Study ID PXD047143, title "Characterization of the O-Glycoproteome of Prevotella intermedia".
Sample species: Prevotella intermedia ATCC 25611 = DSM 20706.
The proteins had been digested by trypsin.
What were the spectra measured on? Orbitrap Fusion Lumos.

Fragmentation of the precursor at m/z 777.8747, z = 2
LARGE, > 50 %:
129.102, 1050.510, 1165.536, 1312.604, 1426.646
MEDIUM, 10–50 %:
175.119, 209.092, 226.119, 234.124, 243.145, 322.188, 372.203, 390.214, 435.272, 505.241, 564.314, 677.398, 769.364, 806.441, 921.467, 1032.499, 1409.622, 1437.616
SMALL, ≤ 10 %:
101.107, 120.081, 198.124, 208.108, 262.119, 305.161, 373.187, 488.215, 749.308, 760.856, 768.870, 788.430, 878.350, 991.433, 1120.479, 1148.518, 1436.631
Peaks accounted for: [(175.12, "y1 +R"), (322.19, "y2 +F"), (435.27, "y3 +L"), (564.31, "y4 +E"), (677.40, "y5 +I"), (806.44, "y6 +E"), (921.47, "y7 +D"), (1050.51, "y8 +E"), (1165.54, "y9 +D"), (1312.60, "y10 +F"), (1426.65, "y11 +N"), (243.15, "b2 +KN"), (390.21, "b3 +F"), (505.24, "b4 +D"), (749.31, "b6 +ED"), (878.35, "b7 +E"), (991.43, "b8 +I"), (1120.48, "b9 +E"), (305.16, "y2-NH3"), (788.43, "y6-H2O"), (1032.50, "y8-H2O"), (1148.52, "y9-NH3"), (1409.62, "y11-NH3"), (226.12, "b2-NH3"), (372.20, "b3-H2O"), (373.19, "b3-NH3"), (488.22, "b4-NH3"), (101.11, "a1"), (768.87, "precursor-H2O^2"), (769.36, "precursor-NH3^2"), (234.12, "NF-CO internal"), (262.12, "NF internal"), (120.08, "imm(F)")]
ID: KNFDEDEIELFR
Probability correct: 99%
Competing matches: -
Molecular formula: C69H103N17O24
Calculated monoisotopic mass: 1553.7362 Da
Error: -0.9 ppm
Intensity explained: 84%
Backbone bonds with an ion: 11 of 11
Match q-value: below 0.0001